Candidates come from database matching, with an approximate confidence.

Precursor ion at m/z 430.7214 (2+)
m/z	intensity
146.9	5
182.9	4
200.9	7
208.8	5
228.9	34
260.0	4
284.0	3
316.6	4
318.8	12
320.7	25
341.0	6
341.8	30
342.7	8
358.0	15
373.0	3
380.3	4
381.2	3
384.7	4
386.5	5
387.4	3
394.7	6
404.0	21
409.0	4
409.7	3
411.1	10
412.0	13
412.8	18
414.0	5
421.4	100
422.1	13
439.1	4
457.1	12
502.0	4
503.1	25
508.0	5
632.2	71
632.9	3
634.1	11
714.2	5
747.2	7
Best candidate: LDEVKEQ, 95%
Modified residues: none | Precursor mass error: -0.5 ppm | Bond coverage: 5 of 6 | Protein: Apolipoprotein E (APOE, P02649) | Organism: Homo sapiens | Observed mass: 859.428 Da | Termini: one end was not made by the enzyme | Order taken from the database: K5-E6
Fragment assignments: y1 146.9 | y3 404.0 | y4 503.1 | y5 632.2 | y5++ 316.6 | y6 747.2 | b2 228.9 | b3 358.0 | b4 457.1 | b6 714.2 | b4-H2O 439.1 | a2 200.9 | prec-H2O++ 421.4

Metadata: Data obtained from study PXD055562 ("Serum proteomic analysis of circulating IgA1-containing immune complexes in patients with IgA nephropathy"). The sample comes from Homo sapiens. Protein digestion was performed with trypsin. MS/MS acquired on LTQ Orbitrap Velos. MS2 resolution: low (0.5 m/z tolerance).